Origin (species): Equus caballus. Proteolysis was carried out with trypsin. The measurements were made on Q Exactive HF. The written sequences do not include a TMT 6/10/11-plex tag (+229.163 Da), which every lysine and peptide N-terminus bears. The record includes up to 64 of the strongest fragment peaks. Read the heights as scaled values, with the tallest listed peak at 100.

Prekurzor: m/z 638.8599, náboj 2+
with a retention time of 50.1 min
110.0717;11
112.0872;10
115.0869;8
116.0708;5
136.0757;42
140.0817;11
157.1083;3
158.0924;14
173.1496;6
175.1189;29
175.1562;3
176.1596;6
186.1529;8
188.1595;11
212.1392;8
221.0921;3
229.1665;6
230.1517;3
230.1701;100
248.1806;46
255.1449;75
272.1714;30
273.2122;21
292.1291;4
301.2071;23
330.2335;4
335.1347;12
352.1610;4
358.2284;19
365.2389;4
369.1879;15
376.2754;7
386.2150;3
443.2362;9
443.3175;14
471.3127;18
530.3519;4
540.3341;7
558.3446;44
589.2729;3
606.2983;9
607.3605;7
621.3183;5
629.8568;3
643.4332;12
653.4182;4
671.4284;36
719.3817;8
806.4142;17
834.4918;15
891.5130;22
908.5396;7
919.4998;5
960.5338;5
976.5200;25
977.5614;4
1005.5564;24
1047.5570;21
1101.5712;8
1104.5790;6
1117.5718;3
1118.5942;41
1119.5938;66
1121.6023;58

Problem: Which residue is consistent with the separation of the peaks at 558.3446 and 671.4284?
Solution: With a residue mass of 113.0841, leucine or isoleucine (L/I) matches the gap of 113.0838.

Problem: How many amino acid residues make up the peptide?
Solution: 10 residues in total.

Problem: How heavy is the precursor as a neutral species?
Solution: Multiplying (m/z − 1.00728) by 2 gives a neutral mass of 1275.705 Da.

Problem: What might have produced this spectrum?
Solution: AGLSIYGNPR - very strong

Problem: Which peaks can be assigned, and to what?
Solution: 112.0872 is R-NH3 immonium; 136.0757 is Y immonium; 157.1083 is y1-H2O; 158.0924 is y1-NH3; 175.1189 is y1; 221.0921 is internal YG; 230.1701 is intact tag; 255.1449 is y2-NH3; 272.1714 is y2; 273.2122 is a1; 301.2071 is b1; 330.2335 is a2; 335.1347 is internal YGN; 358.2284 is b2; 369.1879 is y3-NH3; 386.2150 is y3; 443.2362 is y4; 443.3175 is a3; 471.3127 is b3; 530.3519 is a4; 540.3341 is b4-H2O; 558.3446 is b4; 589.2729 is y5-NH3; 606.2983 is y5; 629.8568 is precursor-H2O(2+); 643.4332 is a5; 653.4182 is b5-H2O; 671.4284 is b5; 719.3817 is y6; 806.4142 is y7; 834.4918 is b6; 891.5130 is b7; 919.4998 is y8; 976.5200 is y9; 977.5614 is a8; 1005.5564 is b8

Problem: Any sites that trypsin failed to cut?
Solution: Missed sites: 0.

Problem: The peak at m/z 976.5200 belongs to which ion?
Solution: For m/z 976.5200, the assignment is y9: the last 9 residues (GLSIYGNPR), charge 1+.

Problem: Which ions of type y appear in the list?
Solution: y1, y2, y3, y4, y5, y6, y7, y8 and y9.

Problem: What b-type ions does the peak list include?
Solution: b1, b2, b3, b4, b5, b6, b7 and b8.